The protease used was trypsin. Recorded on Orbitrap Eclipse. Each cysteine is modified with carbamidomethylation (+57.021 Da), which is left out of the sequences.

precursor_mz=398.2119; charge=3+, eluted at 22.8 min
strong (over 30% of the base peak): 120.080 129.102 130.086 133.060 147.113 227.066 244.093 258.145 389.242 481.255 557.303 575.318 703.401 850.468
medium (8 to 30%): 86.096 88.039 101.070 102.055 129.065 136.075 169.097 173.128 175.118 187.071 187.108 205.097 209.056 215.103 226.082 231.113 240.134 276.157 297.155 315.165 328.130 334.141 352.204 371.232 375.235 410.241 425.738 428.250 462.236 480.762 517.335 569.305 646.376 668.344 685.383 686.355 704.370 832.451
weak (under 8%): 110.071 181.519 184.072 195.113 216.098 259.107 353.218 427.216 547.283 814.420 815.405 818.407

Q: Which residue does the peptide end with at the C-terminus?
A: It is lysine (K).

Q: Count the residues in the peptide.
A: 10 amino acid residues.

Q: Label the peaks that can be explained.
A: {"86.10": "immonium L/I", "88.04": "immonium D", "101.07": "immonium Q", "102.06": "immonium E", "120.08": "immonium F", "129.10": "y1-H2O", "130.09": "y1-NH3", "147.11": "y1", "187.07": "internal GE", "187.11": "a2", "205.10": "internal FG", "215.10": "b2", "216.10": "internal DQ-CO", "244.09": "internal DQ", "258.15": "y2-H2O", "276.16": "y2", "315.17": "a3", "334.14": "internal FGE", "352.20": "y6 2+", "371.23": "y3-H2O", "389.24": "y3", "425.74": "y7 2+", "428.25": "internal GEKL", "462.24": "internal FGEK", "480.76": "y8-H2O 2+", "481.26": "y8-NH3 2+", "517.34": "y4", "547.28": "y9 2+", "646.38": "y5", "685.38": "y6-H2O", "703.40": "y6", "832.45": "y7-H2O", "850.47": "y7"}

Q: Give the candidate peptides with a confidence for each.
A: VDQFGEKLEK (almost certain)